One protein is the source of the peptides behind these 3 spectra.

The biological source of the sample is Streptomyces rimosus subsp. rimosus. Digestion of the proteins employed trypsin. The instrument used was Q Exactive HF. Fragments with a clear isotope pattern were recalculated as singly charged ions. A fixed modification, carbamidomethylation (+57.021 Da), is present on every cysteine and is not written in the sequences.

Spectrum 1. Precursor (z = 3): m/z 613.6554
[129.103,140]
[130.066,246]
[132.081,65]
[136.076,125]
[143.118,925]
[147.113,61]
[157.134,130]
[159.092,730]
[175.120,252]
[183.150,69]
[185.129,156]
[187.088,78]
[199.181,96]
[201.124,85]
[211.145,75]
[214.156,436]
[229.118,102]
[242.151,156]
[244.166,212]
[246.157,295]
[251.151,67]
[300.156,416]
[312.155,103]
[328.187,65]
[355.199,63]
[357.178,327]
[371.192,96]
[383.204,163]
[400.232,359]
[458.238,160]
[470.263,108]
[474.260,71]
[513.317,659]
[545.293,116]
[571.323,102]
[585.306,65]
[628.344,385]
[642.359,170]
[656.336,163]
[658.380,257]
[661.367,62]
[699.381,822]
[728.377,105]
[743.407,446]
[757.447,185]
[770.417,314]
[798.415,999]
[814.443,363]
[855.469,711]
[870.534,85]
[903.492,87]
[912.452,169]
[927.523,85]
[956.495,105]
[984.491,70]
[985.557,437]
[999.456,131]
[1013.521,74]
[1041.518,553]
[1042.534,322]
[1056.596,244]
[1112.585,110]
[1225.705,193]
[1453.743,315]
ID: AREEVAAAWGVADLPQR (secure, 99%)
Ions assigned: Imm-W 159.092, y1 175.120, int. VAA 242.151, int. EVA 300.156, int. EVAA 371.192, y3-NH3 383.204, y3 400.232, y4 513.317, b5 585.306, y5 628.344, b6 656.336, y6 699.381, a8 770.417, b8 798.415, y8 855.469, a9 956.495, b9 984.491, a10 1013.521, b10 1041.518, y10 1112.585

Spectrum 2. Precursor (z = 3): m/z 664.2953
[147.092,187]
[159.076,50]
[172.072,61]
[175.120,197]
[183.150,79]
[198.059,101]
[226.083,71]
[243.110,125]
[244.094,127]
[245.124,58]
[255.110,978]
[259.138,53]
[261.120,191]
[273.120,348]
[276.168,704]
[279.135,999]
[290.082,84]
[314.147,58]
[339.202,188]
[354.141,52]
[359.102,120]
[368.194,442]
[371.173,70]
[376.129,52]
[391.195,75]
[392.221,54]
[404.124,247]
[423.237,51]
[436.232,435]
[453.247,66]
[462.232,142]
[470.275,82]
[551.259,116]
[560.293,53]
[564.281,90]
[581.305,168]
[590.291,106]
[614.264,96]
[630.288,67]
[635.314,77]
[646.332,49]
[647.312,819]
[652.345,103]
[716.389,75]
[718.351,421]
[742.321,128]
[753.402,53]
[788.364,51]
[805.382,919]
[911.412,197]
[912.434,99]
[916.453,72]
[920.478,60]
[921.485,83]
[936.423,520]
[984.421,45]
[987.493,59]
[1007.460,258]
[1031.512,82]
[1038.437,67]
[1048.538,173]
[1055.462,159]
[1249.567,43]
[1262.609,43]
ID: GGECPLQNQAMSAGQADTR (secure, 99%)
Ions assigned: int. SA 159.076, y1 175.120, b3-H2O 226.083, int. QN 243.110, b3 244.094, y2-NH3 259.138, y2 276.168, int. EC 290.082, int. NQA 314.147, int. PLQ 339.202, int. CPL 371.173, a4 376.129, y3 391.195, b4 404.124, int. PLQN 453.247, y4 462.232, int. PLQNQ 581.305, y5 590.291, b6 614.264, y6-NH3 630.288, y6 647.312, int. PLQNQA 652.345, y7 718.351, b7 742.321, y8 805.382, y9 936.423, b9 984.421, y10 1007.460, b10-NH3 1038.437, b10 1055.462, y12 1249.567

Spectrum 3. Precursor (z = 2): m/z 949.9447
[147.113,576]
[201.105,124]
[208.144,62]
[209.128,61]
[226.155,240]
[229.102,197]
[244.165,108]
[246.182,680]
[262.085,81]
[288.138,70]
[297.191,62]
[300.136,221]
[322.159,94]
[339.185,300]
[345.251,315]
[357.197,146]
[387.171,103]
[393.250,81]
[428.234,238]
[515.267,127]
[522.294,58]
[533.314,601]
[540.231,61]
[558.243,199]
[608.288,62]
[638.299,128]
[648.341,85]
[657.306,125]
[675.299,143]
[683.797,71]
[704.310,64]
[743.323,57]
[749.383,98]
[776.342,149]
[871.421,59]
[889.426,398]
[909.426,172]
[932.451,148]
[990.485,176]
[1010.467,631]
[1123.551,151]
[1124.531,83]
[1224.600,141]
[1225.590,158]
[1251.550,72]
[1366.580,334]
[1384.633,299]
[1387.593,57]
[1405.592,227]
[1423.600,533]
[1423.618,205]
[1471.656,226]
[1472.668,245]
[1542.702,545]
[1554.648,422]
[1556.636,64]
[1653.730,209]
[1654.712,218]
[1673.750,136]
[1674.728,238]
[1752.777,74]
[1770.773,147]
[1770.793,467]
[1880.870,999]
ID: KPMASCTITCTDGMVVK (secure, 99%)
Ions assigned: y1 147.113, int. PM-CO 201.105, b2-H2O 208.144, b2-NH3 209.128, b2 226.155, int. PM 229.102, y2 246.182, int. CT 262.085, int. GMV 288.138, b3-H2O 339.185, y3 345.251, b3 357.197, int. PMAS 387.171, b4 428.234, b5 515.267, y5 533.314, y6 648.341, b6 675.299, b12++ 683.797, y7 749.383, b7 776.342, b8-H2O 871.421, b8 889.426, y8 909.426, b9 990.485, y9 1010.467, y10 1123.551, y11 1224.600, b11 1251.550, b12 1366.580, y12 1384.633, b13-H2O 1405.592, b13 1423.600, y13 1471.656, y13 M+1 1472.668, y14 1542.702, b14 1554.648, b15 1653.730, y15 1673.750, b16 1752.777, y16 1770.793

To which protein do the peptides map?
NADH-quinone oxidoreductase (nqo5, A0ABY3Z3B9).

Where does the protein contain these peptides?
KPMASCTITCTDGMVVK (77-93), GGECPLQNQAMSAGQADTR (126-144), AREEVAAAWGVADLPQR (567-583).

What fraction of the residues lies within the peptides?
6% of the sequence (53 out of 854 residues).